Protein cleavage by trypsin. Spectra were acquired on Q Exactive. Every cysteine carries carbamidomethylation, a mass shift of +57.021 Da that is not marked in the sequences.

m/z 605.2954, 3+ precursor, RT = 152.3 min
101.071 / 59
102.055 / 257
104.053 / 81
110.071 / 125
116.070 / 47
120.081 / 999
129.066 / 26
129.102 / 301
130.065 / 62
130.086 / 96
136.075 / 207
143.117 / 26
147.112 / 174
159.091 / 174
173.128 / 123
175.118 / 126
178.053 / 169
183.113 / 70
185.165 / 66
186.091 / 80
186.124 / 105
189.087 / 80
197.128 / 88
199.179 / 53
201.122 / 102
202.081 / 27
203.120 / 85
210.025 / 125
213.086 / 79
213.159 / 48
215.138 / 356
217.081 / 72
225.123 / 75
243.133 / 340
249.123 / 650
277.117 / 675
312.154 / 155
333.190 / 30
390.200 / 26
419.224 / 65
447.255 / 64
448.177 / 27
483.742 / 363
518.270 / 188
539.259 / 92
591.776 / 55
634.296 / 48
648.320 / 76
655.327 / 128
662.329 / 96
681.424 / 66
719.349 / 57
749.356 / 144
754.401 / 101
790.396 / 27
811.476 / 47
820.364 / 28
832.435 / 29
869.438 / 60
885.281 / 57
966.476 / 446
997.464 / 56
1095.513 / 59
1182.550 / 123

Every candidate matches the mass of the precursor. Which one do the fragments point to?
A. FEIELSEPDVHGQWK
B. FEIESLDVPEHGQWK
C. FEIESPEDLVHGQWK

Chosen: A (FEIELSEPDVHGQWK). Matched b and y ions: 14 for A, 9 for B and 8 for C.

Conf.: 0.99
Assignments: 101.071 -> immonium Q; 102.055 -> immonium E; 110.071 -> immonium H; 120.081 -> immonium F; 129.102 -> y1-H2O; 130.086 -> y1-NH3; 147.112 -> y1; 159.091 -> immonium W; 173.128 -> LS-CO internal; 183.113 -> LS-H2O internal; 189.087 -> SE-CO internal; 201.122 -> LS internal; 213.086 -> PD internal; 215.138 -> EI-CO internal; 217.081 -> SE internal; 225.123 -> EI-H2O internal; 243.133 -> EI internal; 249.123 -> a2; 277.117 -> b2; 312.154 -> PDV internal; 333.190 -> y2; 390.200 -> b3; 483.742 -> y8 2+; 518.270 -> y4; 539.259 -> y9-H2O 2+; 591.776 -> y10 2+; 634.296 -> PDVHGQ internal; 648.320 -> y11 2+; 655.327 -> y5; 719.349 -> b6; 754.401 -> y6; 966.476 -> y8; 1095.513 -> y9; 1182.550 -> y10